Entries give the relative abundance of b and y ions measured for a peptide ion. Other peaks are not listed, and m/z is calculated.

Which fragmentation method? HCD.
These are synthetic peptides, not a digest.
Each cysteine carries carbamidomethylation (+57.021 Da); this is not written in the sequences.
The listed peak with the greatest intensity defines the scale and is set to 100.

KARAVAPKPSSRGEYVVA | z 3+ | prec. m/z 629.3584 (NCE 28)
<pre>
- 189.123, 19 y2+
- 347.722, 7 b7++
- 411.769, 27 b8++
- 460.295, 4 b9++
- 526.346, 2 b5+
- 532.772, 10 y10++
- 597.383, 11 b6+
- 645.346, 2 y12++
- 718.410, 4 b14++
- 799.942, 17 b15++
- 822.531, 15 b8+
- 849.476, 100 b16++
- 880.452, 2 y8+
- 899.010, 9 b17++
- 1064.537, 17 y10+
</pre>

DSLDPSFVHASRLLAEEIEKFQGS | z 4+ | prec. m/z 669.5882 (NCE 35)
<pre>
- 106.050, 7 y1+
- 163.071, 8 y2+
- 203.066, 59 b2+
- 291.130, 11 y3+
- 316.150, 11 b3+
- 404.714, 1 y7++
- 431.177, 14 b4+
- 438.198, 8 y4+
- 469.235, 1 y8++
- 528.230, 1 b5+
- 566.293, 9 y5+
- 605.651, 9 y16+++
- 638.674, 3 y17+++
- 682.359, 2 y12++
- 687.697, 5 y18+++
- 716.708, 6 y19+++
- 749.059, 100 y20+++
- 760.409, 1 y13++
- 787.401, 28 y21+++
- 803.925, 7 y14++
- 805.420, 1 b15++
- 808.420, 5 y7+
- 825.096, 7 y22+++
- 839.444, 14 y15++
- 857.434, 1 b23+++
- 907.973, 28 y16++
- 934.463, 1 b17++
- 937.463, 3 y8+
- 957.508, 11 y17++
- 1031.042, 5 y18++
- 1066.505, 3 y9+
- 1074.558, 5 y19++
- 1123.084, 4 y20++
- 1137.542, 4 y10+
- 1250.626, 1 y11+
</pre>

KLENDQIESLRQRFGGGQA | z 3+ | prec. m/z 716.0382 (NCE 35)
<pre>
- 218.114, 2 y2+
- 242.186, 11 b2+
- 275.135, 1 y3+
- 371.229, 8 b3+
- 389.178, 1 y5+
- 485.272, 1 b4+
- 488.757, 1 y9++
- 536.246, 3 y6+
- 545.299, 3 y10++
- 588.815, 26 y11++
- 600.299, 5 b5+
- 653.337, 8 y12++
- 692.347, 8 y7+
- 709.879, 9 y13++
- 728.357, 3 b6+
- 773.908, 53 y14++
- 820.406, 7 y8+
- 831.421, 17 y15++
- 841.441, 1 b7+
- 888.443, 44 y16++
- 952.964, 100 y17++
- 965.000, 1 b17++
- 970.484, 1 b8+
- 1009.506, 80 y18++
</pre>

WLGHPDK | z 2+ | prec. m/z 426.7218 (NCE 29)
<pre>
- 147.113, 20 y1+
- 262.140, 10 y2+
- 277.140, 1 y5++
- 300.171, 6 b2+
- 333.682, 2 y6++
- 357.192, 1 b3+
- 359.193, 100 y3+
- 494.251, 3 b4+
- 496.251, 6 y4+
- 553.273, 65 y5+
- 666.357, 54 y6+
- 706.331, 5 b6+
</pre>

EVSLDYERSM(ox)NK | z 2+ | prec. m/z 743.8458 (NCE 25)
<pre>
- 147.113, 9 y1+
- 229.118, 26 b2+
- 261.156, 13 y2+
- 316.150, 27 b3+
- 408.191, 2 y3+
- 429.234, 3 b4+
- 472.219, 12 y7++
- 495.223, 8 y4+
- 529.732, 6 y8++
- 544.261, 17 b5+
- 586.274, 18 y9++
- 613.772, 1 b10++
- 629.790, 100 y10++
- 651.324, 17 y5+
- 670.793, 3 b11++
- 679.324, 29 y11++
- 707.325, 3 b6+
- 780.367, 12 y6+
- 836.367, 4 b7+
- 943.430, 34 y7+
- 992.468, 6 b8+
- 1058.457, 33 y8+
- 1079.500, 2 b9+
- 1171.541, 10 y9+
- 1226.536, 8 b10+
- 1258.573, 27 y10+
- 1340.579, 6 b11+
</pre>

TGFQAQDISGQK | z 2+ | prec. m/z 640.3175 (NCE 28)
<pre>
- 147.113, 10 y1+
- 159.076, 11 b2+
- 275.171, 2 y2+
- 306.145, 25 b3+
- 332.193, 15 y3+
- 388.201, 1 y7++
- 419.225, 37 y4+
- 434.203, 23 b4+
- 487.749, 12 y9++
- 505.241, 14 b5+
- 532.309, 14 y5+
- 561.283, 23 y10++
- 633.299, 4 b6+
- 647.336, 32 y6+
- 748.326, 4 b7+
- 775.394, 45 y7+
- 846.432, 100 y8+
- 861.410, 6 b8+
- 948.442, 3 b9+
- 974.490, 39 y9+
- 1121.559, 5 y10+
- 1178.580, 3 y11+
</pre>

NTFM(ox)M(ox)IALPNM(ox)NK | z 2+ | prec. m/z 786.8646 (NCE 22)
<pre>
- 147.113, 1 y1+
- 216.098, 4 b2+
- 261.156, 4 y2+
- 363.166, 3 b3+
- 408.191, 2 y3+
- 510.202, 5 b4+
- 522.234, 2 y4+
- 532.267, 1 y9++
- 605.785, 7 y10++
- 619.287, 100 y5+
- 657.237, 5 b5+
- 679.319, 19 y11++
- 729.843, 3 y12++
- 732.371, 25 y6+
- 770.321, 11 b6+
- 803.408, 29 y7+
- 841.358, 13 b7+
- 916.492, 7 y8+
- 954.442, 22 b8+
- 1063.527, 8 y9+
- 1165.538, 1 b10+
- 1210.563, 7 y10+
- 1312.573, 1 b11+
- 1357.631, 2 y11+
- 1426.616, 1 b12+
</pre>